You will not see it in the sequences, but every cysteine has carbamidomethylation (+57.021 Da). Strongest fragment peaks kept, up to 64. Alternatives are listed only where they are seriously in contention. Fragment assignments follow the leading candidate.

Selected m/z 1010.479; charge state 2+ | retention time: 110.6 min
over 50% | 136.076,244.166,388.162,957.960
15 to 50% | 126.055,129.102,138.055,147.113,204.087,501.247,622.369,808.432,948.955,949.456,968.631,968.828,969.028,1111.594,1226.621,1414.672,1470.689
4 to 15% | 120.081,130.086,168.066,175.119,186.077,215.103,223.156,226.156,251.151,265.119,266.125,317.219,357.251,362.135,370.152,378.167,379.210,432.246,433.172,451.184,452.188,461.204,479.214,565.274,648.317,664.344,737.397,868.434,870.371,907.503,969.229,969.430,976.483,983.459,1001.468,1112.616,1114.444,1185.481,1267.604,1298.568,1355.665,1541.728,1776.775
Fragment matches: y1 +K = 147.113; y2 +P = 244.166; y3 +I = 357.251; y6 +GAH = 622.369; y7 +D = 737.397; y8 +A = 808.432; y9 +V = 907.503; y11 +GF = 1111.594; y12 +N(deam) = 1226.621; y13 +E = 1355.665; y14 +D = 1470.689; y15 +A = 1541.728; b2 +VD = 215.103; b3 +Y = 378.167; b4 +T = 479.214; b17 = 1776.775; y1-H2O = 129.102; y1-NH3 = 130.086; y2-H2O = 226.156; b4-H2O = 461.204; precursor-H2O++ = 1001.468; internal-GAH = 266.125; internal-GAHI = 379.210; internal-DYTA = 451.184; imm. F = 120.081; imm. Y = 136.076
Suggested sequence: VDYTADEN(deam)GFVADGAHIPK
Assignment confidence: very strong, 99%
Mods: deamidation on N8
Chemical formula: C89H130N22O32
Calculated monoisotopic mass: 2018.9222 Da
Cleavages seen: 14 of 18
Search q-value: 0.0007
Observed mass: 2018.943 Da

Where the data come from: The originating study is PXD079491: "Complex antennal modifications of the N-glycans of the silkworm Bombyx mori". The biological material was derived from Bombyx mori. The study characterises the N-glycome and N-glycoproteome of the silkworm Bombyx mori larvae and pupae, including virus-susceptible and virus-resistant strains, and finds glucuronylated and phosphorylcholine-modified glycans. The deposited run is a HILIC-enriched tryptic glycopeptide sample used to identify which proteins carry these glycans. Sample conditions: extract: HILIC glycopeptide enrichment, trypsin in-solution digest. The proteins were cleaved with trypsin. For these measurements the instrument was Q Exactive HF and fragmentation was done by HCD.